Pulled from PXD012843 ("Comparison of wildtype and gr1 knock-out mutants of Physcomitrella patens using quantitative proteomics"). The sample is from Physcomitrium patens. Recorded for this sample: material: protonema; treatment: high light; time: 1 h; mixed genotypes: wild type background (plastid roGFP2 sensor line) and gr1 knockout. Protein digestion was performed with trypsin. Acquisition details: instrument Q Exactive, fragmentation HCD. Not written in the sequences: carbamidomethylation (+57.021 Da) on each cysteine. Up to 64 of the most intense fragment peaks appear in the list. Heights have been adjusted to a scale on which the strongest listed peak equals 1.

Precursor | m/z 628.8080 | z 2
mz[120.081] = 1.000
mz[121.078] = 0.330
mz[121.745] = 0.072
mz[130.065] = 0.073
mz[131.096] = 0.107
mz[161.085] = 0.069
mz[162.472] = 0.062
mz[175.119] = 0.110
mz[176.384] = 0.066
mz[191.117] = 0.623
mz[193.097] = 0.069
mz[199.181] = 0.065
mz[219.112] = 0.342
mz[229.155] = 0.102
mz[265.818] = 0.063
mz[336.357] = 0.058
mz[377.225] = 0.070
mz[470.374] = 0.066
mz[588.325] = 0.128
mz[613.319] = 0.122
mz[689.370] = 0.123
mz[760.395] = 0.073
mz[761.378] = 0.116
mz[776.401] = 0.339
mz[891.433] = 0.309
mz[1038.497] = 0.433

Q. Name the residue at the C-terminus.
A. Arginine, written R.

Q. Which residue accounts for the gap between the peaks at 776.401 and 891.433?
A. A gap of 115.032 fits aspartate (D), residue mass 115.027.

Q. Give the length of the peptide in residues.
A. Peptide length = 11 residues.

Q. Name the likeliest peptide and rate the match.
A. {"AFFDSTGGLWR": "99%"}

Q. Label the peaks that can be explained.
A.
175.119: y1+
588.325: y5+
689.370: y6+
776.401: y7+
891.433: y8+
1038.497: y9+
219.112: b2+
191.117: a2+
120.081: immonium F

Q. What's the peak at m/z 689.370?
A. Identity of m/z 689.370: y6+ - the last 6 residues (TGGLWR), charge 1+.

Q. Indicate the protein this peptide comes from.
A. NAD(P)H dehydrogenase (quinone) (LOC112274137, A9U3P8), residues 193 to 203.

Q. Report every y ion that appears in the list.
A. y1, y5, y6, y7, y8 and y9.